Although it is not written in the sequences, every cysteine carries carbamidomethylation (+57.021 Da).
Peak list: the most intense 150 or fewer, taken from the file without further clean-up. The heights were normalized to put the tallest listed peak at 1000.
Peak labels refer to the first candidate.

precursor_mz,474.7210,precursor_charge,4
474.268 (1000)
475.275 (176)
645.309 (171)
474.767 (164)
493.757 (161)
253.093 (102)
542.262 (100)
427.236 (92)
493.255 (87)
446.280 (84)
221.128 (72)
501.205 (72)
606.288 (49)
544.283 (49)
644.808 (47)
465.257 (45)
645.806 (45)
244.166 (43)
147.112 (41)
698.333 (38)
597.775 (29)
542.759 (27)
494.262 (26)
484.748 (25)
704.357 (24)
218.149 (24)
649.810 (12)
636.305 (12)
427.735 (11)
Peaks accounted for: 147.112 = y1 +K, 218.149 = y2 +A, 427.236 = y8^2+, 484.748 = y9^2+ +D, 542.262 = y10^2+ +D, 606.288 = y11^2+ +Q, 649.810 = y12^2+ +S, 698.333 = y13^2+ +P, 501.205 = b4, 597.775 = y11-NH3^2+, 221.128 = a2, 253.093 = internal HD, 427.735 = y8^2+ M+1, 542.759 = y10^2+ M+1
Assignment: TFHDPSQDDAREAHAAK, probability 99%
Modifications: none; Chemical formula: C79H118N26O29; Calculated monoisotopic mass: 1894.8558 Da; Share of listed intensity explained: 25%; Backbone bonds with an ion: 8 of 16; From protein: Succinate--CoA ligase [ADP-forming] subunit beta (sucC, Q88FB2); Position in protein: 231-247; Protein's organism: Pseudomonas putida; Measured neutral mass: 1894.855 Da

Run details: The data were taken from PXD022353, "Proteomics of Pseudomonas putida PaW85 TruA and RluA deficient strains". Sample organism: Pseudomonas putida KT2440. Proteolytic enzyme: trypsin. The peptides were measured on LTQ Orbitrap XL.